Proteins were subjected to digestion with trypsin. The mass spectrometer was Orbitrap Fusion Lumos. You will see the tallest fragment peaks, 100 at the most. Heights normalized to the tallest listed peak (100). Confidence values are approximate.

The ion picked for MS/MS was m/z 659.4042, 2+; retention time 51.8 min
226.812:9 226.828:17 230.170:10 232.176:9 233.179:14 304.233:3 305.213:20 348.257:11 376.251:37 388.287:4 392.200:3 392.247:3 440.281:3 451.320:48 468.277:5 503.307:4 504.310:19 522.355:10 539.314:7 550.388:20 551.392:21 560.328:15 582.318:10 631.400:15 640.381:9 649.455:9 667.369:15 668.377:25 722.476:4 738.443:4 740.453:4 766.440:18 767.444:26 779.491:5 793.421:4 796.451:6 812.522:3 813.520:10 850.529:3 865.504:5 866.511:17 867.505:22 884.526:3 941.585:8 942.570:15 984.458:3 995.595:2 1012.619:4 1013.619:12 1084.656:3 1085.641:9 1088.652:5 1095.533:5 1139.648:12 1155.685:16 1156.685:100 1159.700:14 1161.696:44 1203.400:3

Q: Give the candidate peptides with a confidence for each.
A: [TMTpro]-AYGSLAK[TMTpro] - very strong, 98%

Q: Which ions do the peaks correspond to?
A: 305.213 = cleaved tag; 348.257 = a1; 376.251 = b1; 451.320 = y1; 522.355 = y2; 539.314 = b2; 722.476 = y4; 779.491 = y5; 796.451 = b5; 942.570 = y6

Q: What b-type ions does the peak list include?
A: b1, b2 and b5.

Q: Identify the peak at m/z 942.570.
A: That's y6 at m/z 942.570, in other words the last 6 residues (YGSLAK), charge 1+.

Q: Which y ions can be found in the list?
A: y1, y2, y4, y5 and y6.

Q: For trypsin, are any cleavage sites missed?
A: Count: 0.